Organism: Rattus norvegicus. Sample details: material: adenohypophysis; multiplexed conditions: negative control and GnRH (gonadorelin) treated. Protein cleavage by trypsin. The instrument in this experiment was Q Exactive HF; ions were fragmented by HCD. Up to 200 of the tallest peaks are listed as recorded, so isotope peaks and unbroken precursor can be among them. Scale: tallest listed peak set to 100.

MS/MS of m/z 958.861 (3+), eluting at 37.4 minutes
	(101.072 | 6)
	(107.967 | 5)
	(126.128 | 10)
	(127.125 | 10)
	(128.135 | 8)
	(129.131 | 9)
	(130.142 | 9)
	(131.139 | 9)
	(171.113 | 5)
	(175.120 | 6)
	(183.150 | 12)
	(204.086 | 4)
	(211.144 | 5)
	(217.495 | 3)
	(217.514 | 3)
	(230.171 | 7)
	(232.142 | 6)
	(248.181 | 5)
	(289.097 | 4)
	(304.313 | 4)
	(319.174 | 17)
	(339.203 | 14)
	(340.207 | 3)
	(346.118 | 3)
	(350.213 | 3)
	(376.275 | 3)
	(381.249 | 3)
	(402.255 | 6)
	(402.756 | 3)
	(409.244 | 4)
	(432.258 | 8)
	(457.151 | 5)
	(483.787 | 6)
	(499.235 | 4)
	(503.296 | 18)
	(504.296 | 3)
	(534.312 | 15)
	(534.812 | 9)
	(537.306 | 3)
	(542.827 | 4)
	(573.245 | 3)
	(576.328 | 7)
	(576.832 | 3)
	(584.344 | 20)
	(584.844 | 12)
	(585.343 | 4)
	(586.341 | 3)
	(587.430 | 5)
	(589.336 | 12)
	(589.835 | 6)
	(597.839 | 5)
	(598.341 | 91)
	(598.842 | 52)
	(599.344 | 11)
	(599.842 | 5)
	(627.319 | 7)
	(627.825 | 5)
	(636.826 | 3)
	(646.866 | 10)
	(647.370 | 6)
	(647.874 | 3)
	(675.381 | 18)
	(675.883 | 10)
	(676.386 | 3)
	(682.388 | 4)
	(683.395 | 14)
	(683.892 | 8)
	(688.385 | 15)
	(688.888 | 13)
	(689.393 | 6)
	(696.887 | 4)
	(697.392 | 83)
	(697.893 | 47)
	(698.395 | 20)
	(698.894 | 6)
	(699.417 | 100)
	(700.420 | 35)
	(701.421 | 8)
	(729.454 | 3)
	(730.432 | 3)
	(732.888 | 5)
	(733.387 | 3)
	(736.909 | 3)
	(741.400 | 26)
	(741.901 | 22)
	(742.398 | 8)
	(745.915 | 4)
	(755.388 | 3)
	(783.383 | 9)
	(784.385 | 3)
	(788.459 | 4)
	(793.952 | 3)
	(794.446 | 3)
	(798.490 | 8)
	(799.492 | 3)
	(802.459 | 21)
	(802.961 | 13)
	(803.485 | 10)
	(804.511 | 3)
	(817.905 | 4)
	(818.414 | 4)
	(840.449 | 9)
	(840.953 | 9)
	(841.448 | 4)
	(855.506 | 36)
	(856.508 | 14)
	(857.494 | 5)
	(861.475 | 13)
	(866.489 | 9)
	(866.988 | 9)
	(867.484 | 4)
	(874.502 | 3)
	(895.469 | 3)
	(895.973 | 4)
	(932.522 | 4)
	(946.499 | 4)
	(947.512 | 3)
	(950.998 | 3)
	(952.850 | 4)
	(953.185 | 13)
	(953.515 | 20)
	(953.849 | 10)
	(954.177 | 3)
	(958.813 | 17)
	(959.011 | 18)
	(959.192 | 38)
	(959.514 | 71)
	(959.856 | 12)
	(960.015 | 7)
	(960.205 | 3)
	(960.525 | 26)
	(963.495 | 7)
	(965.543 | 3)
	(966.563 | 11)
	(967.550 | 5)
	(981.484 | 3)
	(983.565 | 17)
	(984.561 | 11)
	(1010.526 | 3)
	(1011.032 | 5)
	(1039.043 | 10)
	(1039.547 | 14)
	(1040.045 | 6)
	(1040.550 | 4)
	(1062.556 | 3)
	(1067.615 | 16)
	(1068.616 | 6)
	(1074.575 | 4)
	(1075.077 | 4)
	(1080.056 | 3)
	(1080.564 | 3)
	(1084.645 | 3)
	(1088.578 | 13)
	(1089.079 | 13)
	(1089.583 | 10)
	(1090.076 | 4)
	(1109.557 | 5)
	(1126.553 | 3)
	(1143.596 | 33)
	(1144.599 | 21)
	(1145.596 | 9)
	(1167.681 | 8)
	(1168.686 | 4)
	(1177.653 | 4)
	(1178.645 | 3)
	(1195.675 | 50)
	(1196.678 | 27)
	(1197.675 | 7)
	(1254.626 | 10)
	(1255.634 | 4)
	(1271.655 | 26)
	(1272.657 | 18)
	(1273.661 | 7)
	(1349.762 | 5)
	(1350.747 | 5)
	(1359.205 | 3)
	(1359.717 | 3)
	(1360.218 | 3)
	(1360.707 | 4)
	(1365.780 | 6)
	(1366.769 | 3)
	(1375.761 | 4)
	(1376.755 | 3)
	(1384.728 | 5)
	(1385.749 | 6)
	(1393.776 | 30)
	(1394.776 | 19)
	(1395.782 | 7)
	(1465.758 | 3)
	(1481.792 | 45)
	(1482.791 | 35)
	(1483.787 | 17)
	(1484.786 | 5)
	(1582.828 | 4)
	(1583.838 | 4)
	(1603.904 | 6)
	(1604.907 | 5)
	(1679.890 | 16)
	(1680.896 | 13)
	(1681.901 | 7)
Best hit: [TMT6plex]-K[TMT6plex]SEYTQPTPIQC[Carbamidomethyl]QGVPVALSGR
Reliability: 99%
Modifications: a TMT 6/10/11-plex tag on the N-terminus, a TMT 6/10/11-plex tag on K1 and carbamidomethylation on C12; Calculated monoisotopic mass: 2873.5475 Da; Protein match: ATP-dependent RNA helicase DDX42 (Ddx42, A0A8I5ZLP6); Position in protein: 324-345; Observed mass: 2873.561 Da
Marked peaks:
| m/z | ion |
|---|---|
| 101.07 | imm(Q) |
| 126.13 | reporter ion |
| 127.13 | reporter ion |
| 128.14 | reporter ion |
| 129.13 | reporter ion |
| 130.14 | reporter ion |
| 131.14 | reporter ion |
| 171.11 | int VA |
| 175.12 | y1 |
| 183.15 | int PI-CO |
| 211.14 | int PI |
| 230.17 | tag ion |
| 232.14 | y2 |
| 289.10 | int QC[Carbamidomethyl] |
| 319.17 | y3 |
| 339.20 | int PIQ |
| 340.21 | int PIQ 13C |
| 346.12 | int C[Carbamidomethyl]QG |
| 350.21 | y7^2 |
| 381.25 | int PVAL |
| 402.26 | b3^2 |
| 402.76 | b3^2 13C |
| 409.24 | int PTPI |
| 432.26 | y4 |
| 483.79 | b4^2 |
| 499.24 | int PIQC[Carbamidomethyl] |
| 503.30 | y5 |
| 504.30 | y5 13C |
| 534.31 | b5^2 |
| 534.81 | b5^2 13C |
| 537.31 | int PTPIQ |
| 587.43 | b1 |
| 589.34 | b6-H2O^2 |
| 589.84 | b6-H2O^2 13C |
| 598.34 | b6^2 |
| 598.84 | b6^2 13C |
| 599.34 | b6^2 13C2 |
| 599.84 | b6^2 13C3 |
| 646.87 | b7^2 |
| 647.37 | b7^2 13C |
| 647.87 | b7^2 13C2 |
| 682.39 | y7-NH3 |
| 688.39 | b8-H2O^2 |
| 688.89 | b8-H2O^2 13C |
| 689.39 | b8-H2O^2 13C2 |
| 697.39 | b8^2 |
| 697.89 | b8^2 13C |
| 698.40 | b8^2 13C2 |
| 698.89 | b8^2 13C3 |
| 699.42 | y7 |
| 700.42 | y7 13C |
| 701.42 | y7 13C2 |
| 732.89 | y14-NH3^2 |
| 733.39 | y14-NH3^2 13C |
| 736.91 | b9-H2O^2 |
| 741.40 | y14^2 |
| 741.90 | y14^2 13C |
| 742.40 | y14^2 13C2 |
| 745.92 | b9^2 |
| 793.95 | b10-NH3^2 |
| 798.49 | y8 |
| 799.49 | y8 13C |
| 802.46 | b10^2 |
| 802.96 | b10^2 13C |
| 840.45 | y16^2 |
| 840.95 | y16^2 13C |
| 841.45 | y16^2 13C2 |
| 855.51 | y9 |
| 856.51 | y9 13C |
| 866.49 | b11^2 |
| 866.99 | b11^2 13C |
| 867.48 | b11^2 13C2 |
| 895.47 | y17-H2O^2 |
| 895.97 | y17-NH3^2 |
| 946.50 | b12^2 |
| 952.85 | prec-H2O^3 |
| 953.19 | prec-NH3^3 |
| 953.52 | prec-NH3^3 13C |
| 953.85 | prec-NH3^3 13C2 |
| 954.18 | prec-NH3^3 13C3 |
| 966.56 | b4 |
| 983.57 | y10 |
| 984.56 | y10 13C |
| 1010.53 | b13^2 |
| 1011.03 | b13^2 13C |
| 1039.04 | b14^2 |
| 1039.55 | b14^2 13C |
| 1040.05 | b14^2 13C2 |
| 1040.55 | b14^2 13C3 |
| 1067.62 | b5 |
| 1068.62 | b5 13C |
| 1080.06 | b15-NH3^2 |
| 1080.56 | b15-NH3^2 13C |
| 1088.58 | b15^2 |
| 1089.08 | b15^2 13C |
| 1089.58 | b15^2 13C2 |
| 1090.08 | b15^2 13C3 |
| 1143.60 | y11 |
| 1144.60 | y11 13C |
| 1145.60 | y11 13C2 |
| 1167.68 | a6 |
| 1168.69 | a6 13C |
| 1177.65 | b6-H2O |
| 1195.68 | b6 |
| 1196.68 | b6 13C |
| 1197.68 | b6 13C2 |
| 1254.63 | y12-NH3 |
| 1255.63 | y12-NH3 13C |
| 1271.66 | y12 |
| 1272.66 | y12 13C |
| 1273.66 | y12 13C2 |
| 1365.78 | a8 |
| 1375.76 | b8-H2O |
| 1376.76 | b8-H2O 13C |
| 1384.73 | y13 |
| 1393.78 | b8 |
| 1394.78 | b8 13C |
| 1395.78 | b8 13C2 |
| 1481.79 | y14 |
| 1482.79 | y14 13C |
| 1483.79 | y14 13C2 |
| 1484.79 | y14 13C3 |
| 1582.83 | y15 |
| 1583.84 | y15 13C |
| 1603.90 | b10 |
| 1604.91 | b10 13C |
| 1679.89 | y16 |
| 1680.90 | y16 13C |
| 1681.90 | y16 13C2 |